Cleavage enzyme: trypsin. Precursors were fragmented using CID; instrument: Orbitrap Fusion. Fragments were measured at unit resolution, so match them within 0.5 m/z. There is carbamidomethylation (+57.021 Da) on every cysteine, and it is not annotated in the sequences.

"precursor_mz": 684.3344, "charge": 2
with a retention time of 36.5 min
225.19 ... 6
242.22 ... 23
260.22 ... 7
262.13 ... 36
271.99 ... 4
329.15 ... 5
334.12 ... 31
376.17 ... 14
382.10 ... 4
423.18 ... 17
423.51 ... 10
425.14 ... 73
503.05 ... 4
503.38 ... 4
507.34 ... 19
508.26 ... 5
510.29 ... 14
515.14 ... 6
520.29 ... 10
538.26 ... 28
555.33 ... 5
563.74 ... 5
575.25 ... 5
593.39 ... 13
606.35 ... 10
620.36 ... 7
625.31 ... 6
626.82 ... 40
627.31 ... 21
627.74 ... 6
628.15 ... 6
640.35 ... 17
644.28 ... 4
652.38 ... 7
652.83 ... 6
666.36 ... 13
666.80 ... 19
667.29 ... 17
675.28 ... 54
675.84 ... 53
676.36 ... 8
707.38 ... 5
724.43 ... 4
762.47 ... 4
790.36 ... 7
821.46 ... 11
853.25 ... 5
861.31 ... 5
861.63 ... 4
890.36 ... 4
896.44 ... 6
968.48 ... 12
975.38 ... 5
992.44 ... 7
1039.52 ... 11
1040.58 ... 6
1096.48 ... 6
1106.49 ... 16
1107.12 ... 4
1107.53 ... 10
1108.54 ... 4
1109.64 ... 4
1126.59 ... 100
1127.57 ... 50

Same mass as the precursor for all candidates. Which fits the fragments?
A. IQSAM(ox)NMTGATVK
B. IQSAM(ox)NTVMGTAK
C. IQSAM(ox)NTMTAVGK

B, peptide IQSAM(ox)NTVMGTAK. Totals of matched b and y ions: 10 for A, 16 for B and 12 for C.

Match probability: 99%
Peak labels: b2-NH3 = 225.19 | b2 = 242.22 | b3 = 329.15 | y4 = 376.17 | y5 = 507.34 | y5 M+1 = 508.26 | y10 2+ = 520.29 | y6 = 606.35 | b6-NH3 = 644.28 | p-H2O 2+ = 675.28 | y7 = 707.38 | b7 = 762.47 | y8 = 821.46 | b8 = 861.31 | y9 = 968.48 | b9-NH3 = 975.38 | b9 = 992.44 | y10 = 1039.52 | y10 M+1 = 1040.58 | y11 = 1126.59 | y11 M+1 = 1127.57